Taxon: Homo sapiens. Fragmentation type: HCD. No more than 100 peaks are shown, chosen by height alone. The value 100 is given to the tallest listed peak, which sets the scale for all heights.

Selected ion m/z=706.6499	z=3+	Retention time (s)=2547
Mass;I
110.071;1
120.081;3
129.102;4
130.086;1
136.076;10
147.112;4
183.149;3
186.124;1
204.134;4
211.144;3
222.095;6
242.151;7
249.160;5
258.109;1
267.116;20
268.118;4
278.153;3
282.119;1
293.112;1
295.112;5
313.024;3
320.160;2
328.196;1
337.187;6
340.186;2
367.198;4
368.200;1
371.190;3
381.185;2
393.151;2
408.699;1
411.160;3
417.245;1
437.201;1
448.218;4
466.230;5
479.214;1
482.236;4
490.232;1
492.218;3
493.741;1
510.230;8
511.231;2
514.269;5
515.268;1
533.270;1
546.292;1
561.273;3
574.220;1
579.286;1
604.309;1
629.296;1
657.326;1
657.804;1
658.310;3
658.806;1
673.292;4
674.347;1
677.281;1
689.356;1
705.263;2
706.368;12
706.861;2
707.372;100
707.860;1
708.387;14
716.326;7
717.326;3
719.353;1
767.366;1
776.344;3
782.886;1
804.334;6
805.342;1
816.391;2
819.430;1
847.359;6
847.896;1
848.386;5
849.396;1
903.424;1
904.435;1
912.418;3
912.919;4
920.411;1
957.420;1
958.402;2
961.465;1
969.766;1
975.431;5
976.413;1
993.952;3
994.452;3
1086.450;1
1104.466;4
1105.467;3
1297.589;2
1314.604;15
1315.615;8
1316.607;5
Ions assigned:
  147.112 y1+
  204.134 y2+
  367.198 y3+
  514.269 y4+
  629.296 y5+
  716.326 y6+
  847.359 y7+
  975.431 y8+
  1104.466 y9+
  1314.604 y11+
  657.804 y11++
  847.896 y15++
  912.418 y16++
  993.952 y17++
  295.112 b2+
  804.334 b7+
  129.102 y1-H2O+
  130.086 y1-NH3+
  186.124 y2-H2O+
  957.420 y8-H2O+
  958.402 y8-NH3+
  479.214 y8-H2O++
  1086.450 y9-H2O+
  1297.589 y11-NH3+
  267.116 a2+
  776.344 a7+
  183.149 internal-PL-CO
  211.144 internal-PL
  258.109 internal-EQ
  282.119 internal-GSH
  293.112 internal-YE
  340.186 internal-PLE
  371.190 internal-LEQ
  381.185 internal-GSHV
  411.160 internal-EGSH
  110.071 H immonium
  120.081 F immonium
  136.076 Y immonium
  268.118 a2+ iso1
  368.200 y3+ iso1
  515.268 y4+ iso1
  717.326 y6+ iso1
  805.342 b7+ iso1
  912.919 y16++ iso1
  994.452 y17++ iso1
  1105.467 y9+ iso1
  1315.615 y11+ iso1
  1316.607 y11+ iso2
Proposed peptide: MYEGSHVPLEQMSDFYGK
Conf.: 0.99
Monoisotopic mass: 2116.9234 Da; Cleavages seen: 13 of 17; Taxon: Homo sapiens; Observed mass: 2116.928 Da